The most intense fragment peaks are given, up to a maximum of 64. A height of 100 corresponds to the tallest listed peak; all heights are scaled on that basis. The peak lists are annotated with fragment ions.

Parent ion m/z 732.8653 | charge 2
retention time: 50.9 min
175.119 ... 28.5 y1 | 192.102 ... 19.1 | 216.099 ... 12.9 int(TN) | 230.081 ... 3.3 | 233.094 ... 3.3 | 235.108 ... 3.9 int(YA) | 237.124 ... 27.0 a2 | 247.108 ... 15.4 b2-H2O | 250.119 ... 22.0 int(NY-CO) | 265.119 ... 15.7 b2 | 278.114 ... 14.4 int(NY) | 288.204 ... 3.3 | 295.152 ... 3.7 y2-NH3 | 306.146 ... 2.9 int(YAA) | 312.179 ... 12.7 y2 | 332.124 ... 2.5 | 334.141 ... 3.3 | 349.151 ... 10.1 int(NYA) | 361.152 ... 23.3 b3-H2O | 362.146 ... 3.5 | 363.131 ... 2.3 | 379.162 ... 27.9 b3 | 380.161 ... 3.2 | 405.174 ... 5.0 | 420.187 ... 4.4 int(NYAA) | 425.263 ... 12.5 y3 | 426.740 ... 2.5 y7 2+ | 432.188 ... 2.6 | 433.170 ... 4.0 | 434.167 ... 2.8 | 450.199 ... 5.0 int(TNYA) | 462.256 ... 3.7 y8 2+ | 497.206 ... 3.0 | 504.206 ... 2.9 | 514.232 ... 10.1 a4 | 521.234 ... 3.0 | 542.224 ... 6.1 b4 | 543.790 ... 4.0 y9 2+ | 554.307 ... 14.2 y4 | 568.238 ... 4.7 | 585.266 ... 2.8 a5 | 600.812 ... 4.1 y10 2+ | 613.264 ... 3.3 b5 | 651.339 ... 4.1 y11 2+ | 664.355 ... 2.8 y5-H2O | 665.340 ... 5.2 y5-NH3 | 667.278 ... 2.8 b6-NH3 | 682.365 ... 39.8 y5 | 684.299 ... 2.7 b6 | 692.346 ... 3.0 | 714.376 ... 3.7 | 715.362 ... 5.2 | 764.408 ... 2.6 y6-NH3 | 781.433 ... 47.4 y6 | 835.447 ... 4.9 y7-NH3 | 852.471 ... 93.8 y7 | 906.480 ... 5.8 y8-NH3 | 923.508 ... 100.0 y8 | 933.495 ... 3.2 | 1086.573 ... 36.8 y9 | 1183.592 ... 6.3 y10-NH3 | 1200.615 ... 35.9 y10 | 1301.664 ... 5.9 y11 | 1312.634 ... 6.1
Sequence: YTNYAAVQELHR
Confidence: 0.99
Other candidates: -
Elemental formula: C65H97N19O20 | Theoretical neutral mass: 1463.7157 Da | Mass error: +0.2 ppm | Explained intensity: 88% | Cleavages seen: 11 of 11 | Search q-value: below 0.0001 | Observed mass: 1463.716 Da

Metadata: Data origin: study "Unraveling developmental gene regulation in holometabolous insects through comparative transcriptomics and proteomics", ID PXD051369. Origin (species): Bombyx mori. The sample: material: whole animal; time: pupa, day 3 post-pupation; stage: pupa. enzyme=trypsin. MS2 spectra: HCD, acquired on Orbitrap Exploris 480.